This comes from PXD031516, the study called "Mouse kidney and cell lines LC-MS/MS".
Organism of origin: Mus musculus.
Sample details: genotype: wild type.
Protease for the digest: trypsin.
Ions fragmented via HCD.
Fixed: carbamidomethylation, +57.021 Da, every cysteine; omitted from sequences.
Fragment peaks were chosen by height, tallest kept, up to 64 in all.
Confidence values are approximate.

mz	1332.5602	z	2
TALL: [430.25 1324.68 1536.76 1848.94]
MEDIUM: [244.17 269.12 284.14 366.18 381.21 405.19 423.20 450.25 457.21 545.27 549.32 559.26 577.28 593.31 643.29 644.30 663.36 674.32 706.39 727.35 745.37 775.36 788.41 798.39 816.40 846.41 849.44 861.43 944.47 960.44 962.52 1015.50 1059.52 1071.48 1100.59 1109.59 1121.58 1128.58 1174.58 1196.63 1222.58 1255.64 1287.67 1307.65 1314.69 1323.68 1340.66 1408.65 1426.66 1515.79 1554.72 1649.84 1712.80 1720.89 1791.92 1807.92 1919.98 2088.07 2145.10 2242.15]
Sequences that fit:
1. GEDDSWDFGTGAGFYVNATEDPWK, 0.90
Molecular formula: C120H158N28O42; Calculated mass: 2663.1088 Da; Explained intensity: 18%; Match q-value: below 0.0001; Species: Mus musculus; Observed mass: 2663.106 Da; Order not fixed by the main ion series: G1-F8, G9-T10, G11-A12, G13-F14, P22-K24
Peak labels: 430.25 y3, 545.27 y4, 674.32 y5, 775.36 y6, 846.41 y7, 960.44 y8, 1059.52 y9, 1222.58 y10, 1408.65 y12-H2O, 1426.66 y12, 1554.72 y14, 1712.80 y16